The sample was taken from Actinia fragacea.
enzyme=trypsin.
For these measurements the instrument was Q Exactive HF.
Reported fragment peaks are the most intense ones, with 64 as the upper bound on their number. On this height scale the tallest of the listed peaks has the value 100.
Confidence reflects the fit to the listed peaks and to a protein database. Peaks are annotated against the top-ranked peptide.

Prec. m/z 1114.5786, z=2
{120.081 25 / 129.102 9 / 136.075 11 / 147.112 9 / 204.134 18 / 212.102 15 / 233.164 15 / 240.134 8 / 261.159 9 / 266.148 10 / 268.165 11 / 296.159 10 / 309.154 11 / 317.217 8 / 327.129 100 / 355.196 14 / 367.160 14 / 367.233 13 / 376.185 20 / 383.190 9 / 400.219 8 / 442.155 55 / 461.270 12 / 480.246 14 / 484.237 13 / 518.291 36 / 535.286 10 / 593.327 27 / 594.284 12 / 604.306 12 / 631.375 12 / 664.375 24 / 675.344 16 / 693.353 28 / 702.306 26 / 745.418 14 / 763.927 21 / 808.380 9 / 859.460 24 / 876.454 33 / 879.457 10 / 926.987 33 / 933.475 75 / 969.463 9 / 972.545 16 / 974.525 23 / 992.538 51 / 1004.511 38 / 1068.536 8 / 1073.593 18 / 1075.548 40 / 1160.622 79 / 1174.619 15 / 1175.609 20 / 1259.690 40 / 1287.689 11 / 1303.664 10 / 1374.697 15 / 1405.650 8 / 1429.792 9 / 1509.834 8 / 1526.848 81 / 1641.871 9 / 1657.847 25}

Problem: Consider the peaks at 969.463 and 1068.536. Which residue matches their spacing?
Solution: Spacing 99.073 -> valine (V), residue mass 99.068.

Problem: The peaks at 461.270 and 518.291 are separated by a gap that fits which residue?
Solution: The observed gap, 57.021, agrees with the residue mass of glycine (G), 57.021.

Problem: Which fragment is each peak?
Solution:
- 120.08: immonium F
- 129.10: y1-H2O
- 147.11: y1
- 204.13: y2
- 212.10: int PN
- 233.16: a2
- 261.16: b2
- 268.17: int PGL
- 317.22: y3
- 327.13: int DPN
- 367.23: int PGLV
- 376.19: b3
- 383.19: int DPGL
- 442.16: int DPND
- 461.27: y5
- 518.29: y6
- 594.28: int PNDPGL
- 631.38: y7
- 702.31: b6
- 745.42: y8
- 763.93: y16++
- 859.46: y9
- 926.99: y19++
- 969.46: b9
- 972.55: y10
- 1068.54: b10
- 1073.59: y11
- 1160.62: y12
- 1259.69: y13
- 1429.79: y15
- 1509.83: y16-NH3
- 1526.85: y16
- 1641.87: y17

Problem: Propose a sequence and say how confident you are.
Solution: {"FLDPNDPGLVSTLNNLGGSLGK": "99%"}

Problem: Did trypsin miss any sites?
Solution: It has none.